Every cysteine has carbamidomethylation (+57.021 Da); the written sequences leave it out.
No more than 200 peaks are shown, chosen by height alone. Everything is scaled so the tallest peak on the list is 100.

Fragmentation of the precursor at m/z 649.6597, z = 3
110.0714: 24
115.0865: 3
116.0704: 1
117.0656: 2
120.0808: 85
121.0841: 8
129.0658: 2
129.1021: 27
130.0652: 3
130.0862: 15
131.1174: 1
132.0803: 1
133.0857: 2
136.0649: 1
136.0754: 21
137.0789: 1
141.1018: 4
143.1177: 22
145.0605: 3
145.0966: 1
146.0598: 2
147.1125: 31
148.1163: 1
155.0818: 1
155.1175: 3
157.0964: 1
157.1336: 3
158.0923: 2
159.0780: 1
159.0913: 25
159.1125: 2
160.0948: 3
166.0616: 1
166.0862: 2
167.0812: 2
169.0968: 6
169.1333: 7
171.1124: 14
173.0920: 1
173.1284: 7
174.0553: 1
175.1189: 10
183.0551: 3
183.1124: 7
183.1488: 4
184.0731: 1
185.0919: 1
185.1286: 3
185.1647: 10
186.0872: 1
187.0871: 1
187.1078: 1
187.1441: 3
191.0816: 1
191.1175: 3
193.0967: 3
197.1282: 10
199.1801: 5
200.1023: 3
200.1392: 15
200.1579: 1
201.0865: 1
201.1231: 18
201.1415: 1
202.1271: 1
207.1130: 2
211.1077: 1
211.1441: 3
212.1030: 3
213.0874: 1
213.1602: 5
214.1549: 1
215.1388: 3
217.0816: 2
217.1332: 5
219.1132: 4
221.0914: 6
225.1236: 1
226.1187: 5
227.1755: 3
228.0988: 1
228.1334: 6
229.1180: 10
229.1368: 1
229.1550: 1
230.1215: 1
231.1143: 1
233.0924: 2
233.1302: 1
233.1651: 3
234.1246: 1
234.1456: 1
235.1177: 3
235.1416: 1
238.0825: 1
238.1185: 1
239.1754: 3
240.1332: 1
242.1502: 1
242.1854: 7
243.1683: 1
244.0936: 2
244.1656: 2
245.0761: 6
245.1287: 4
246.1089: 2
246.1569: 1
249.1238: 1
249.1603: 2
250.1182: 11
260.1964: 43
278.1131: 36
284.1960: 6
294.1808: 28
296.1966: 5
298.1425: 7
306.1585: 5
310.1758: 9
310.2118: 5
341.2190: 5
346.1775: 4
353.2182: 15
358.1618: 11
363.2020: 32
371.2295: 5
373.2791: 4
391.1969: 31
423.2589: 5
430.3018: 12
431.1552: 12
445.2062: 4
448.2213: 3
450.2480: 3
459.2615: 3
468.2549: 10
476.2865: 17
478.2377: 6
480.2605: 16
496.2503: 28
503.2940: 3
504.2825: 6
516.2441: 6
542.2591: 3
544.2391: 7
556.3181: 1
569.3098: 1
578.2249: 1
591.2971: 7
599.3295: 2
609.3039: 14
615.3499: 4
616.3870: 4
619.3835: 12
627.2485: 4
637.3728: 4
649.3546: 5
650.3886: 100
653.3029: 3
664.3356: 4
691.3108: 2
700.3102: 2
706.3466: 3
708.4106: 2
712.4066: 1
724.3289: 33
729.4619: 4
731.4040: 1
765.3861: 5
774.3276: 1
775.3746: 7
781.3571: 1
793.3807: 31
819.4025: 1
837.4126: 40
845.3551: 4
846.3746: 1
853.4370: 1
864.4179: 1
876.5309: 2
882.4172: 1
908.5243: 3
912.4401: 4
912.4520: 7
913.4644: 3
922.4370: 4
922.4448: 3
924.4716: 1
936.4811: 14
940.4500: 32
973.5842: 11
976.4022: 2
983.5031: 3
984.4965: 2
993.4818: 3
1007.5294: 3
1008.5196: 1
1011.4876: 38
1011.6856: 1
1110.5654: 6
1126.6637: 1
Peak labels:
- 110.0714: Imm-H
- 117.0656: a2
- 120.0808: Imm-F
- 121.0841: Imm-F isotope
- 129.1021: y1-H2O
- 130.0862: y1-NH3
- 141.1018: internal-PA-CO
- 143.1177: internal-AV-CO
- 145.0605: b2
- 147.1125: y1
- 148.1163: y1 isotope
- 159.0780: internal-GT
- 159.0913: Imm-W
- 160.0948: Imm-W isotope
- 169.0968: internal-PA
- 171.1124: internal-AV
- 173.0920: internal-AE-CO
- 185.1647: internal-VL-CO
- 187.1441: internal-TI-CO
- 191.1175: internal-FA-CO
- 197.1282: internal-TI-H2O
- 201.0865: internal-AE
- 201.1231: internal-LD-CO
- 202.1271: internal-LD-CO isotope
- 213.1602: internal-VL
- 215.1388: internal-TI
- 217.0816: internal-DE-CO
- 219.1132: internal-FA
- 228.0988: b3-H2O
- 229.1180: internal-LD
- 230.1215: internal-LD isotope
- 235.1177: internal-HP
- 245.0761: internal-DE
- 246.1089: b3
- 284.1960: internal-AVL
- 294.1808: y2
- 358.1618: internal-LDE
- 431.1552: internal-DEW
- 445.2062: internal-PAEF
- 468.2549: a5
- 478.2377: b5-H2O
- 480.2605: y3
- 496.2503: b5
- 516.2441: internal-PAEFA
- 544.2391: internal-LDEW
- 578.2249: internal-DEWF
- 591.2971: y4-H2O
- 609.3039: y4
- 664.3356: b7
- 724.3289: y5
- 765.3861: a8
- 775.3746: b8-H2O
- 793.3807: b8
- 819.4025: y6-H2O
- 837.4126: y6
- 912.4520: a9
- 922.4448: b9-H2O
- 936.4811: y7
- 940.4500: b9
- 993.4818: b10-H2O
- 1011.4876: b10
- 1110.5654: b11
Candidate sequences:
- SGTIHPAEFAVLDEWFK (0.99)
Modifications: none
Calculated monoisotopic mass: 1945.9574 Da
Explained intensity: 52%
Bonds covered: 13 of 16
From protein: Deoxynucleoside kinase (LOC118278144, A0A2H1V7L8)

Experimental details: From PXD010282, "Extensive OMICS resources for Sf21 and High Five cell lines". Species in the dataset: Spodoptera frugiperda and Trichoplusia ni. Experimental condition: strain: Sf21; material: cells; extract: tryptic peptides, high pH reversed-phase prefractionated; method: MaxQuant Andromeda peak list, HCD FTMS. Enzyme used for proteolysis: trypsin. Where isotope peaks gave a fragment's charge, it was converted to its singly charged m/z.